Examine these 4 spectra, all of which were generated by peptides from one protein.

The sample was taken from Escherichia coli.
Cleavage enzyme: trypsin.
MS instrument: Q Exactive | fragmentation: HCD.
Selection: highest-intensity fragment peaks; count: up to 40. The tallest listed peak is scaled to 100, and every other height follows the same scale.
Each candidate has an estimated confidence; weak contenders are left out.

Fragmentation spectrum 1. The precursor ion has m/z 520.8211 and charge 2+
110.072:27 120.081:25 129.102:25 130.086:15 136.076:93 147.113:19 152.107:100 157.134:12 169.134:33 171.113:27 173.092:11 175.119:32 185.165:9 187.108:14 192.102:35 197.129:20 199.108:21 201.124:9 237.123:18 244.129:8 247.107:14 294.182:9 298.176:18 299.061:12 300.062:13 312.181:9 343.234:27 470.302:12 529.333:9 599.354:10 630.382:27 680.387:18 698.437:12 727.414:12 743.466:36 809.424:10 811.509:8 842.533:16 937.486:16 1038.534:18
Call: TPVLTSVK(+68.03)K
Estimated probability: 0.99
Next best: n/a
Interpreted peaks: 743.466 [y6] | 630.382 [y5] | 171.113 [a2] | 343.234 [y2] | 129.102 [y1-H2O] | 199.108 [b2] | 147.113 [y1] | 298.176 [b3] | 842.533 [y7] | 130.086 [y1-NH3] | 470.302 [y8++] | 529.333 [y4]

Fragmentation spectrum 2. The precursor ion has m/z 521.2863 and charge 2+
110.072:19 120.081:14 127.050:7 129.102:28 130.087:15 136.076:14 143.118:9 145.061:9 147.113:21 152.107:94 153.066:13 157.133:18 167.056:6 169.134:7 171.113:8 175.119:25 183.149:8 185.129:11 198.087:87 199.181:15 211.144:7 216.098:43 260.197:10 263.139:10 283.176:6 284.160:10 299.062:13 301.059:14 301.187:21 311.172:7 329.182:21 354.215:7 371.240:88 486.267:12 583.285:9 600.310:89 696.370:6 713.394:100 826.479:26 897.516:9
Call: GSALINDK(+68.03)R
Estimated probability: 0.99
Next best: n/a
Interpreted peaks: 713.394 [y5] | 600.310 [y4] | 371.240 [y2] | 198.087 [b3-H2O] | 216.098 [b3] | 826.479 [y6] | 175.119 [y1] | 329.182 [b4] | 301.187 [a4] | 157.133 [internal-AL-CO] | 486.267 [y3] | 185.129 [internal-AL] | 583.285 [y4-NH3] | 897.516 [y7] | 145.061 [b2] | 311.172 [b4-H2O] | 354.215 [y2-NH3] | 127.050 [b2-H2O] | 696.370 [y5-NH3]

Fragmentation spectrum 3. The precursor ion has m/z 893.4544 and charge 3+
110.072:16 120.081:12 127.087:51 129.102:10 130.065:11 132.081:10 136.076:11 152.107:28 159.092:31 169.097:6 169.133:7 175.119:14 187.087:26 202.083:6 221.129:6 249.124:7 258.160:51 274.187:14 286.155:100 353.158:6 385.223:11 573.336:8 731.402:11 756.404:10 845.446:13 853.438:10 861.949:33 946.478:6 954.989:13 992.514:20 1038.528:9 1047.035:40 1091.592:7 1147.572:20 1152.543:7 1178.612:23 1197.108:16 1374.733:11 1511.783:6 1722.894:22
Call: VWVSNPSWPNHK(+68.03)SVFNSAGLEVR
Estimated probability: 0.99
Next best: n/a
Interpreted peaks: 286.155 [b2] | 258.160 [a2] | 1047.035 [y18++] | 861.949 [y15++] | 159.092 [imm W] | 1178.612 [y11] | 1722.894 [y15] | 992.514 [y9] | 1147.572 [y20++] | 1197.108 [y21++] | 110.072 [imm H] | 274.187 [y2] | 175.119 [y1] | 845.446 [y8] | 954.989 [y16++] | 120.081 [imm F] | 731.402 [y7] | 1374.733 [y12] | 385.223 [b3] | 853.438 [y15-NH3++] | 756.404 [y13++] | 1038.528 [y18-NH3++] | 573.336 [y5] | 1091.592 [y10] | 202.083 [internal-SN] | 946.478 [y16-NH3++] | 1511.783 [y13]

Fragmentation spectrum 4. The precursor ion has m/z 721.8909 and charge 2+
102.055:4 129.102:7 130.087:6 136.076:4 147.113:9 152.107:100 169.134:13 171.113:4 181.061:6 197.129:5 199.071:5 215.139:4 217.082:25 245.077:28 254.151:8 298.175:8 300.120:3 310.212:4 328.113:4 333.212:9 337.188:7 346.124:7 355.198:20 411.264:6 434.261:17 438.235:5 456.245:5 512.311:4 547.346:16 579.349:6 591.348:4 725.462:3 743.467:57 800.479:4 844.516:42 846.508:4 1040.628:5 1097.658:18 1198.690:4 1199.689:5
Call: DETGK(+68.03)TPVLTSVK
Estimated probability: 0.99
Next best: n/a
Interpreted peaks: 743.467 [y7] | 844.516 [y8] | 245.077 [b2] | 217.082 [a2] | 355.198 [internal-TGK(+68.03)] | 1097.658 [y10] | 434.261 [y4] | 547.346 [y5] | 169.134 [internal-PV-CO] | 333.212 [y3] | 147.113 [y1] | 298.175 [internal-K(+68.03)T] | 254.151 [internal-GK(+68.03)] | 346.124 [b3] | 129.102 [y1-H2O] | 337.188 [internal-TGK(+68.03)-H2O] | 411.264 [internal-TPVL] | 130.087 [y1-NH3] | 1040.628 [y9] | 456.245 [internal-TGK(+68.03)T] | 197.129 [internal-PV] | 102.055 [imm E] | 328.113 [b3-H2O] | 310.212 [internal-PVL] | 591.348 [y11-NH3++] | 512.311 [y9-NH3++] | 215.139 [internal-LT] | 725.462 [y7-H2O]

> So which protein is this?
Aspartate aminotransferase (aspC, P00509).

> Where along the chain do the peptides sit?
DETGKTPVLTSVK (38-50), TPVLTSVKK (43-51), GSALINDKR (86-94), VWVSNPSWPNHKSVFNSAGLEVR (123-145).

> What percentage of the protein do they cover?
They account for 46 of the protein's 396 residues (12%).